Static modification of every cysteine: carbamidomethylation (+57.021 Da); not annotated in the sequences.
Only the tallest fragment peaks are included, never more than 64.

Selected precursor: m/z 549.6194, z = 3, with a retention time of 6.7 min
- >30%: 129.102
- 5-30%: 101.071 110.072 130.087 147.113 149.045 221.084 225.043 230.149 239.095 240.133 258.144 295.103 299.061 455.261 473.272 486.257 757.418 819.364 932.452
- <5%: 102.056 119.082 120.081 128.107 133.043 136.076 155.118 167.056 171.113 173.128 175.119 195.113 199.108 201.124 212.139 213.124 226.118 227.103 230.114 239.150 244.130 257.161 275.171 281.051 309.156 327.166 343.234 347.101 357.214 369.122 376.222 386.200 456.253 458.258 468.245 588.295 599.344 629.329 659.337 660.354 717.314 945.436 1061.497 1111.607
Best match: TKLDKEICADPTQK 0.99
From protein: C-C motif chemokine 7 (CCL7, P80098)
Order not fixed by the main ion series: T1-K2
Peak assignments:
101.071 immonium Q
102.056 immonium E
129.102 y_1-H2O
130.087 y_1-NH3
133.043 immonium C(cam)
147.113 y_1
212.139 b_2-H2O
213.124 b_2-NH3
230.149 b_2
257.161 y_2-H2O
258.144 y_2-NH3
275.171 y_2
309.156 internal PTQ-H2O
327.166 internal PTQ
343.234 b_3
347.101 internal CAD
357.214 internal KLD
376.222 y_3
455.261 y_4-H2O
458.258 b_4
473.272 y_4
486.257 internal LDKE
588.295 y_5
659.337 y_6
819.364 y_7
932.452 y_8
1061.497 y_9

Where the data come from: The specimen is from Homo sapiens. Experimental condition: material: fibroblast cells; treatment: interleukin 1-beta; extract: nuclear protein fraction; method: data-dependent LC-MS/MS, Q Exactive, label-free. Proteolysis was carried out with trypsin. The technique used to fragment the peptides was HCD.